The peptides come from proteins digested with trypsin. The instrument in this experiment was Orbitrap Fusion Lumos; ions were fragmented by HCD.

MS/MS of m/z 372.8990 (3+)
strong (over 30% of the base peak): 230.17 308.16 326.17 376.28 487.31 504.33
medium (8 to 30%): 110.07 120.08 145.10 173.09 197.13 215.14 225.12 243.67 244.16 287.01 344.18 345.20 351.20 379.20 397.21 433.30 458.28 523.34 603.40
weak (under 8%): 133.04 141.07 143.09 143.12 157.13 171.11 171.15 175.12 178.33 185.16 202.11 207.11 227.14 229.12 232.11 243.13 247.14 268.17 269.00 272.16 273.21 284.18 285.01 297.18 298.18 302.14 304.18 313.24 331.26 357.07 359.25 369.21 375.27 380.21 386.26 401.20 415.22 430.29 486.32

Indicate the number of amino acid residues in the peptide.
The peptide has 8 residues.

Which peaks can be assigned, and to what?
376.28 [y1] | 504.33 [y2] | 603.40 [y3] | 243.13 [b2] | 344.18 [b3] | 415.22 [b4] | 359.25 [y1-NH3] | 487.31 [y2-NH3] | 244.16 [y2-NH3++] | 225.12 [b2-H2O] | 326.17 [b3-H2O] | 397.21 [b4-H2O] | 215.14 [a2] | 143.12 [int(AV-CO)] | 145.10 [int(TA-CO)] | 171.11 [int(AV)] | 173.09 [int(TA)] | 272.16 [int(TAV)] | 230.17 [tag ion]

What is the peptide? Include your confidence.
ELTAVVQK[+229.1629]
Reliability: 99%